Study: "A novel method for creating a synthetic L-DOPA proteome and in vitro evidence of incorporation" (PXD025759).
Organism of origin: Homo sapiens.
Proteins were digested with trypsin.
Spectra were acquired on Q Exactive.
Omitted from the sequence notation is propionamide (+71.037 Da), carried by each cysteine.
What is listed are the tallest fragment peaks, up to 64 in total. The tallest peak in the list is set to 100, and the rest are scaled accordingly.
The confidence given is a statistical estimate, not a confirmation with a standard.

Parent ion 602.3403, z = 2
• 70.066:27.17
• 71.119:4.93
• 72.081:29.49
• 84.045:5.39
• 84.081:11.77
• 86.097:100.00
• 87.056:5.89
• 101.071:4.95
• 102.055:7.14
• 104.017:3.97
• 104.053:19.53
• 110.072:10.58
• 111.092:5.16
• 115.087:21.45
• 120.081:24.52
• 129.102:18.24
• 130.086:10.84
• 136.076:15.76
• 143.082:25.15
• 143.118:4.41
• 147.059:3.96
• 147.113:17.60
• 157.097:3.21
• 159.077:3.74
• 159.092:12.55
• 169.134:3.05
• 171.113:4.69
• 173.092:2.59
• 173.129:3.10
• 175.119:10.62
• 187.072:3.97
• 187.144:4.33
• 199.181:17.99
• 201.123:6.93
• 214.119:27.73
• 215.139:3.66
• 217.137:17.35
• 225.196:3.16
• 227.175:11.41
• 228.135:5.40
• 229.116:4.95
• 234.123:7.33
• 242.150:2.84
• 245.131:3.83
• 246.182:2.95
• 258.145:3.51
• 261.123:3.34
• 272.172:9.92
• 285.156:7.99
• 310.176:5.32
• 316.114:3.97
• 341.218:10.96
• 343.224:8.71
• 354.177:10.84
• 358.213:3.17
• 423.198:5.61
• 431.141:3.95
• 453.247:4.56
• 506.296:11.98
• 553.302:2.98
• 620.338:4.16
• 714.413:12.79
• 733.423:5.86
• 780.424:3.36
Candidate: (carb)-VAASVLNPYVK
How sure: 90%
Chemical formula: C55H90N14O16; Monoisotopic mass: 1202.6659 Da; Error: +0.1 ppm; Explained intensity: 56%; Bond coverage: 8 of 10; From protein: ATP synthase peripheral stalk subunit OSCP, mitochondrial (ATP5PO, P48047); Species: Homo sapiens; Measured neutral mass: 1202.666 Da; Order not fixed by the main ion series: S4-V5, P8-Y9
Matched peaks:
• 70.066:27.17 "P immonium"
• 71.119:4.93 "?"
• 72.081:29.49 "V immonium"
• 84.045:5.39 "?"
• 84.081:11.77 "K-17 immonium"
• 86.097:100.00 "L/I immonium"
• 87.056:5.89 "N immonium"
• 101.071:4.95 "?"
• 102.055:7.14 "?"
• 104.017:3.97 "?"
• 104.053:19.53 "?"
• 110.072:10.58 "?"
• 111.092:5.16 "?"
• 115.087:21.45 "a1"
• 120.081:24.52 "?"
• 129.102:18.24 "y1-18"
• 130.086:10.84 "y1-17"
• 136.076:15.76 "Y immonium"
• 143.082:25.15 "b1"
• 143.118:4.41 "?"
• 147.059:3.96 "?"
• 147.113:17.60 "y1"
• 157.097:3.21 "?"
• 159.077:3.74 "int. AS"
• 159.092:12.55 "?"
• 169.134:3.05 "?"
• 171.113:4.69 "?"
• 173.092:2.59 "?"
• 173.129:3.10 "?"
• 175.119:10.62 "?"
• 187.072:3.97 "?"
• 187.144:4.33 "?"
• 199.181:17.99 "?"
• 201.123:6.93 "?"
• 214.119:27.73 "b2"
• 215.139:3.66 "?"
• 217.137:17.35 "?"
• 225.196:3.16 "?"
• 227.175:11.41 "?"
• 228.135:5.40 "int. LN"
• 229.116:4.95 "?"
• 234.123:7.33 "?"
• 242.150:2.84 "?"
• 245.131:3.83 "?"
• 246.182:2.95 "y2"
• 258.145:3.51 "int. ASV"
• 261.123:3.34 "int. PY"
• 272.172:9.92 "?"
• 285.156:7.99 "b3"
• 310.176:5.32 "?"
• 316.114:3.97 "?"
• 341.218:10.96 "?"
• 343.224:8.71 "?"
• 354.177:10.84 "b4-18"
• 358.213:3.17 "?"
• 423.198:5.61 "?"
• 431.141:3.95 "?"
• 453.247:4.56 "b5-18"
• 506.296:11.98 "y4"
• 553.302:2.98 "?"
• 620.338:4.16 "y5"
• 714.413:12.79 "?"
• 733.423:5.86 "y6"
• 780.424:3.36 "?"